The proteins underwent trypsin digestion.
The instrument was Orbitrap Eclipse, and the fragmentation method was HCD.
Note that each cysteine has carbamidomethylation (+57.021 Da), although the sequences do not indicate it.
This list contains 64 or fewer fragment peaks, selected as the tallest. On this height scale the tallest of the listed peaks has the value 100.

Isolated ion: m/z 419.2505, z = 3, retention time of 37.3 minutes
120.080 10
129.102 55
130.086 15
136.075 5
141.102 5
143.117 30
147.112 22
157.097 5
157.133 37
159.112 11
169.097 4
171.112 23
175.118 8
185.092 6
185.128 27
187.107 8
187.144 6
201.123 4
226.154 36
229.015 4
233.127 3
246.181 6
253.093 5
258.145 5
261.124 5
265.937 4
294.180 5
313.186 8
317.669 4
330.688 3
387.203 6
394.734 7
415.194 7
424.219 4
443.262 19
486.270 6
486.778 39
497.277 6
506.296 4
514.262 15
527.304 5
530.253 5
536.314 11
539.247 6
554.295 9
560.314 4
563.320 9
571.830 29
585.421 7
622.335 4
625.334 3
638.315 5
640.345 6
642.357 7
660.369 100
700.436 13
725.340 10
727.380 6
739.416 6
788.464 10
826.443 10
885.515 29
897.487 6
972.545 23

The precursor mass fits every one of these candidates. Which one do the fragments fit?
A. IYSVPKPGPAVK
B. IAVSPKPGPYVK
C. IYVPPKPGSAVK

B, namely IAVSPKPGPYVK. Matching the b and y ions to the spectrum gives 5 for A, 15 for B and 4 for C.

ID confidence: 0.99
Peaks accounted for:
- y1-H2O, 129.102
- y1-NH3, 130.086
- immonium Y, 136.075
- int AV-CO, 143.117
- y1, 147.112
- int SP-CO, 157.097
- a2, 157.133
- int VS-CO, 159.112
- int VS-H2O, 169.097
- int AV, 171.112
- int SP, 185.092
- b2, 185.128
- int VS, 187.107
- int PK, 226.154
- int PY-CO, 233.127
- y2, 246.181
- int AVS, 258.145
- int PY, 261.124
- int SPK, 313.186
- y6++, 330.688
- y7++, 394.734
- int PGPY, 415.194
- y8++, 443.262
- y9++, 486.778
- b10-NH3++, 497.277
- y4, 506.296
- int PGPYV, 514.262
- y10-H2O++, 527.304
- y10++, 536.314
- y5, 563.320
- y11++, 571.830
- int PKPGPY, 640.345
- y6, 660.369
- y7, 788.464
- y8, 885.515
- y9, 972.545